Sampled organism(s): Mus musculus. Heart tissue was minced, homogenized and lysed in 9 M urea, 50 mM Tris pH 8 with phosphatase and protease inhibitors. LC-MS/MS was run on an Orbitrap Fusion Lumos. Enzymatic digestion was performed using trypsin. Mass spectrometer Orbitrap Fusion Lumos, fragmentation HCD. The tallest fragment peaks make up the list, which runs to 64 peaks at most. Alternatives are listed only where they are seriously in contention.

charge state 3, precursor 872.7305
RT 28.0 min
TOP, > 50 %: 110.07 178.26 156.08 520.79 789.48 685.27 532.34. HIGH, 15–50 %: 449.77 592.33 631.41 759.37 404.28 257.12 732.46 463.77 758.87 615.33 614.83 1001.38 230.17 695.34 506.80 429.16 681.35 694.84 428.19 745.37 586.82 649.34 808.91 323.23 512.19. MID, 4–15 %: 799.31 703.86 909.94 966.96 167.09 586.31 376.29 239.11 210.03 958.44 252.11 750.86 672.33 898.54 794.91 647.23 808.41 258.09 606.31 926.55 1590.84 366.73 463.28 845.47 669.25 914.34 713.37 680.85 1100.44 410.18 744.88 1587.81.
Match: (tmtpro)-VQVTGHNMGC(cam)QVSDNPC(cam)GNTH
P(correct): 0.99
Mods: a TMTpro tag on the N-terminus, carbamidomethylation on C10 and carbamidomethylation on C17 | Theoretical neutral mass: 2615.1600 Da | Mass error: +3.7 ppm | Taxon: Mus musculus
Fragment ions: imm(H) (110.07) | y1 (156.08) | b7++ (520.79) | b5 (789.48) | y6 (685.27) | b2 (532.34) | b3 (631.41) | b11++ isotope (759.37) | b1 (404.28) | y2 (257.12) | b4 (732.46) | b6++ (463.77) | b11++ (758.87) | b9++ isotope (615.33) | b9++ (614.83) | y9 (1001.38) | b10++ isotope (695.34) | int(NPC(cam)G) (429.16) | b10++ (694.84) | y4 (428.19) | b8++ isotope (586.82) | b12++ isotope (808.91) | y7 (799.31) | b8++ (586.31) | a1 (376.29) | y2-H2O (239.11) | int(HN) (252.11) | a6 (898.54) | b12++ (808.41) | int(PC(cam)) (258.09) | b9-NH3++ (606.31) | b6 (926.55) | y8 (914.34) | y10 (1100.44) | y4-H2O (410.18)